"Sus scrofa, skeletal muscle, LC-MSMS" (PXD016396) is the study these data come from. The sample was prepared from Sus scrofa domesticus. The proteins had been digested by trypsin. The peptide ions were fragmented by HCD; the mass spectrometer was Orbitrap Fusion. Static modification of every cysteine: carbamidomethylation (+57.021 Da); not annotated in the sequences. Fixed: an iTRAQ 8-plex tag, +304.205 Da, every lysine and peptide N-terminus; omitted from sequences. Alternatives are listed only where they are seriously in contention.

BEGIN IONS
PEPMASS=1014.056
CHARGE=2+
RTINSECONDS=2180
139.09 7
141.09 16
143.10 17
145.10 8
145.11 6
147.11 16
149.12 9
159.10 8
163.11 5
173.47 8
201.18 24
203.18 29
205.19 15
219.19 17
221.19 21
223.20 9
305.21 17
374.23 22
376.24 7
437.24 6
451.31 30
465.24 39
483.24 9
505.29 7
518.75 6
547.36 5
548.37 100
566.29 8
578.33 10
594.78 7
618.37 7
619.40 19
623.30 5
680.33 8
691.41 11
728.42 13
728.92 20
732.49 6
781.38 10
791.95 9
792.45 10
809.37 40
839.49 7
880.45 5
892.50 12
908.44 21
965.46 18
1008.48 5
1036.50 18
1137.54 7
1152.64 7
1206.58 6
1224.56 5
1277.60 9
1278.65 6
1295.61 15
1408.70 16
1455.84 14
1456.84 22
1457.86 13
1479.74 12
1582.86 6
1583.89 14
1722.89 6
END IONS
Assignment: CTGGEVGATSALAPK (confident)
Modifications: only the fixed ones; Theoretical neutral mass: 2026.0978 Da; Share of listed intensity explained: 46%; Bonds covered: 14 of 14; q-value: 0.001; Protein: Large ribosomal subunit protein uL11 (RPL12, A0A0B8RZ72); Order not fixed by the main ion series: none
Matched peaks: 548.37 y2, 809.37 b5, 465.24 b1, 451.31 y1, 908.44 b6, 619.40 y3, 965.46 b7, 1036.50 b8, 305.21 intact tag, 1408.70 b12, 1295.61 b11, 1479.74 b13, 781.38 a5, 1277.60 b11-18, 680.33 b4, 566.29 b2, 1137.54 b9, 1206.58 b10-18, 437.24 a1, 732.49 y4, 623.30 b3, 1224.56 b10